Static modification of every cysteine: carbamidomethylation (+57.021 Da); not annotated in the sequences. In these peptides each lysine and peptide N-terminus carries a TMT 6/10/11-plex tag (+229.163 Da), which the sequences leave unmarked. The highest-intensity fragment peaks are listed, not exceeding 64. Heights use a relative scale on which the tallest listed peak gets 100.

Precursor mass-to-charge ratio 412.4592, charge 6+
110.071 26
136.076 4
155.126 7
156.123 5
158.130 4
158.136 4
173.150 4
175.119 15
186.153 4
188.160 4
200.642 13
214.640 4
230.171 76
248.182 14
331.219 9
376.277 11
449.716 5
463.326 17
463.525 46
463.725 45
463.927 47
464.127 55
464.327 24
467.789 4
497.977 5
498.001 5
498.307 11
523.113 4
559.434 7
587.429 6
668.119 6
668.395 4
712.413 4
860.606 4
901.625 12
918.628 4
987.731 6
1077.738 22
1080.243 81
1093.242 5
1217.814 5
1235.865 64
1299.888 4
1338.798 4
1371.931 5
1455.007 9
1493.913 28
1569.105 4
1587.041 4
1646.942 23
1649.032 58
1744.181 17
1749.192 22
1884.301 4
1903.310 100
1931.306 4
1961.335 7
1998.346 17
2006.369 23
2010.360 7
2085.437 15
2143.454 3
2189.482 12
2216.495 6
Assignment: KAKPVKPKAK - good, 90%
Precursor error: +0.2 ppm
Explained intensity: 12%
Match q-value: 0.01
Protein: Histone H1.0 (H1-0, P07305)
Residues: 175-184
Organism: Homo sapiens
Measured neutral mass: 2468.712 Da
Residues the ladder does not order: A2-K3, P4-K6, P7-A9
Assigned peaks: 230.171 is whole tag | 376.277 is y1 | 559.434 is a1 | 587.429 is b1 | 901.625 is y4 | 987.731 is a3 | 1455.007 is y7 | 1569.105 is b6

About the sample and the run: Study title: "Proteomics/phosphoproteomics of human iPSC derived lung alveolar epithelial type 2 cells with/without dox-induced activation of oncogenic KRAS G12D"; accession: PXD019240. Biological source: Homo sapiens. Recorded for this sample: strain: iPSC line with NKX2-1 GFP and SFTPC tdTomato reporters; material: iPSC-derived alveolar epithelial type 2 cells; genotype: doxycycline-inducible KRAS G12D in AAVS1; extract: whole proteome; tmt mix: doxycycline vs vehicle. Enzyme used for proteolysis: trypsin. The instrument in this experiment was Q Exactive HF-X. Processing: isotope clusters collapsed and converted to charge 1; other peaks left as measured.